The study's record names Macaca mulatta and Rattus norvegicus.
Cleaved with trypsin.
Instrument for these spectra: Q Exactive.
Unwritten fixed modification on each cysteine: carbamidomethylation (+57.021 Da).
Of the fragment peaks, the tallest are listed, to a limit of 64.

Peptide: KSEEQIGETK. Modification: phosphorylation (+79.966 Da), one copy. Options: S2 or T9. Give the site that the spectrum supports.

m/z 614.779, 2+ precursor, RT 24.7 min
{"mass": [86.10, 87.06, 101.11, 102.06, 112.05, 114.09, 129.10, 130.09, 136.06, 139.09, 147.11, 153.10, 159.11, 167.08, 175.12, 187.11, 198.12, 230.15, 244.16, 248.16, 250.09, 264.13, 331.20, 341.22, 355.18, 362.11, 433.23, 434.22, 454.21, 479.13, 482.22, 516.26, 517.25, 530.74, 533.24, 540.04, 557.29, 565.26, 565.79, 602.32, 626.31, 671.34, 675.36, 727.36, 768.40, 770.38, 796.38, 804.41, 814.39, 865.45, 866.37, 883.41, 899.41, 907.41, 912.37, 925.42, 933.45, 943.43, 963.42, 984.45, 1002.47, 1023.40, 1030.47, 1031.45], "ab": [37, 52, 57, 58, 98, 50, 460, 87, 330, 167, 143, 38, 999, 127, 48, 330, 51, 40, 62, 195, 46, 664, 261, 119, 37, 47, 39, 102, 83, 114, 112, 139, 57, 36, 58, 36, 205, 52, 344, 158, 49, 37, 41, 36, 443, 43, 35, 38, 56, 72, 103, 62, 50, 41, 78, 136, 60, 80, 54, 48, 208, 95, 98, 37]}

The site is S2: KS[Phospho]EEQIGETK. y2 at 248.16, y4 at 434.22 and y8 at 933.45 can be matched with the modification on S2, but not with it on T9.

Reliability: near certain, 99%
Ion assignments:
147.11 y1
248.16 y2
434.22 y4
675.36 y6
804.41 y7
933.45 y8
129.10 y1-H2O
130.09 y1-NH3
230.15 y2-H2O
1002.47 y9-H3PO4
198.12 b2-H3PO4
883.41 b8-H3PO4
984.45 b9-H3PO4
101.11 a1
565.79 p-H3PO4²⁺
86.10 imm(L/I)
102.06 imm(E)